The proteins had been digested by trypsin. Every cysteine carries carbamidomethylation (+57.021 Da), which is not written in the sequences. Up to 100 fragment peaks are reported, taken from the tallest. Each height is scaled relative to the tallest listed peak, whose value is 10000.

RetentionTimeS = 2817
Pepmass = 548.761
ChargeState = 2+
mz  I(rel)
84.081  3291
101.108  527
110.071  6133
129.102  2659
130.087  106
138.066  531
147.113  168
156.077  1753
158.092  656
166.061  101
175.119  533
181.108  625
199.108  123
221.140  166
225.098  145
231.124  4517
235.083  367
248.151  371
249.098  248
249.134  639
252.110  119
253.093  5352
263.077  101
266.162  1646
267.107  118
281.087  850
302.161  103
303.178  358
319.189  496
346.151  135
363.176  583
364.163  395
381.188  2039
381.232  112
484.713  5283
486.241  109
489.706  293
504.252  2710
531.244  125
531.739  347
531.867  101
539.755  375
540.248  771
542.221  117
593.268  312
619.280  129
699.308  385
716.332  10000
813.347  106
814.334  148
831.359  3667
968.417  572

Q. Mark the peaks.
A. Imm-K-NH3 84.08, a1 101.11, Imm-H 110.07, y1-NH3 158.09, y1 175.12, int. HD-CO 225.10, b2-H2O 248.15, b2-NH3 249.13, int. HD 253.09, b2 266.16, y2 303.18, b3-H2O 363.18, b3-NH3 364.16, b3 381.19, y8 2+ 484.71, y4-H2O 486.24, y4 504.25, p-H2O 2+ 539.76, p-NH3 2+ 540.25, int. PDSNQ 542.22, b5 593.27, y5 619.28, y6-NH3 699.31, y6 716.33, y7-H2O 813.35, y7-NH3 814.33, y7 831.36, y8 968.42

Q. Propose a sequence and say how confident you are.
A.
1. KHDPDSNQR, 0.99

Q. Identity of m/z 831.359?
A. Peak m/z 831.359 -> y7: the last 7 residues (DPDSNQR), charge 1+.

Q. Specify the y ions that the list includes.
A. y1, y2, y4, y5, y6, y7 and y8.

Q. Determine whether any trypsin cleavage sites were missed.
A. Cleavage was missed after K1, for a total of 1.